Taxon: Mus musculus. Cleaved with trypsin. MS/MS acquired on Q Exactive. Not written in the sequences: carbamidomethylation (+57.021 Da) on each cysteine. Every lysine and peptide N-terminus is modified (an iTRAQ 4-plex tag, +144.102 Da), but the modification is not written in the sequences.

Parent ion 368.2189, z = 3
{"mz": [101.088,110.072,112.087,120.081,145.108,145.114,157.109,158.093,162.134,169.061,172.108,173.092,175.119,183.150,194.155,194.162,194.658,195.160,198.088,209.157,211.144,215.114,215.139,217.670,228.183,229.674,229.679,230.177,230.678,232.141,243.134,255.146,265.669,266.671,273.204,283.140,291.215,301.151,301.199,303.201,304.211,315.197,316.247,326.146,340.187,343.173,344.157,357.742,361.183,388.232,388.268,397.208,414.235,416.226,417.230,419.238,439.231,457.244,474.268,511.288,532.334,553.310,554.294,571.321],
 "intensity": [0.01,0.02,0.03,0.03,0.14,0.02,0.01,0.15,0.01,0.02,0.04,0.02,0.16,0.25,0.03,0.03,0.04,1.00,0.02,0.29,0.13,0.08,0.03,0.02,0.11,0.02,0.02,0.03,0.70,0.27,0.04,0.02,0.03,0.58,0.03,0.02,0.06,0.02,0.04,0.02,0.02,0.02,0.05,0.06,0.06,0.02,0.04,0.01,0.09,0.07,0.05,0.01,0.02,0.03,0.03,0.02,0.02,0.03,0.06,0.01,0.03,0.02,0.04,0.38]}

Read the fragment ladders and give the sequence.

The 3+ precursor at m/z 368.2189 corresponds to a neutral mass of 1101.635 Da.

y ions: C-terminus first, starting mass water plus a proton (19.018):
y1 175.119: +156.101 = R
y2 232.141: +57.022 = G
y3 361.183: +129.042 = E
y4 474.268: +113.085 = L/I
y5 571.321: +97.053 = P
Delta (MH+ - last y): 531.32 = possibly D + K(+144.10), after taking off the terminal +144.10 (order not shown)

That gives [531.32]PLEGR; these steps do not settle the rest. L stands for leucine or isoleucine, which have the same mass.

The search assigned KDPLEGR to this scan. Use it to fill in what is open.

531.32: (+144.10)-K(+144.10)D, 531.326 by calculation
The whole peptide comes to 1101.639 Da, against 1101.635 measured.

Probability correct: 0.99
Interpreted peaks:
m/z 112.087: imm R-NH3
m/z 145.108: whole tag
m/z 157.109: y(1)-H2O
m/z 158.093: y(1)-NH3
m/z 175.119: y(1)
m/z 209.157: b(1)++
m/z 215.114: y(2)-NH3
m/z 232.141: y(2)
m/z 266.671: b(2)++
m/z 315.197: b(3)++
m/z 340.187: internal PLE
m/z 343.173: y(3)-H2O
m/z 344.157: y(3)-NH3
m/z 361.183: y(3)
m/z 397.208: internal PLEG
m/z 457.244: y(4)-NH3
m/z 474.268: y(4)
m/z 532.334: b(2)
m/z 553.310: y(5)-H2O
m/z 554.294: y(5)-NH3
m/z 571.321: y(5)